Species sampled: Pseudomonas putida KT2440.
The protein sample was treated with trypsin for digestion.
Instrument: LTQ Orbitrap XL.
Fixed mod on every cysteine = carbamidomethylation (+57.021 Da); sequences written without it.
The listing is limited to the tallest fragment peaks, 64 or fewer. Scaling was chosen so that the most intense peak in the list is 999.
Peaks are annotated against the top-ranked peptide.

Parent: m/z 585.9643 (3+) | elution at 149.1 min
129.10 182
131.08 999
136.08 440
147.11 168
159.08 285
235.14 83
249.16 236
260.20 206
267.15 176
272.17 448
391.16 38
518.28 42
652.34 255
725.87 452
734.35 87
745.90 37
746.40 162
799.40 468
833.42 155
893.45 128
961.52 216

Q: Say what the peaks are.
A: 147.11 = y1 +K, 260.20 = y2 +L, 518.28 = y4 +EE, 734.35 = y6 +TD, 833.42 = y7 +V, 961.52 = y8 +K, 652.34 = y11(2+) +DQV, 725.87 = y12(2+) +F, 799.40 = y13(2+) +F, 159.08 = b2 +SA, 129.10 = y1-18, 131.08 = a2, 391.16 = int FDQ

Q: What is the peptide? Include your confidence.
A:
#1 SAFFDQVKVTDEELK - 0.99

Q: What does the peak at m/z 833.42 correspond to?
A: m/z 833.42 is y7: the last 7 residues (VTDEELK), charge 1+.

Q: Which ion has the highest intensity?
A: m/z 131.08 is identified as a2, representing the first 2 residues (SA), charge 1+, minus CO.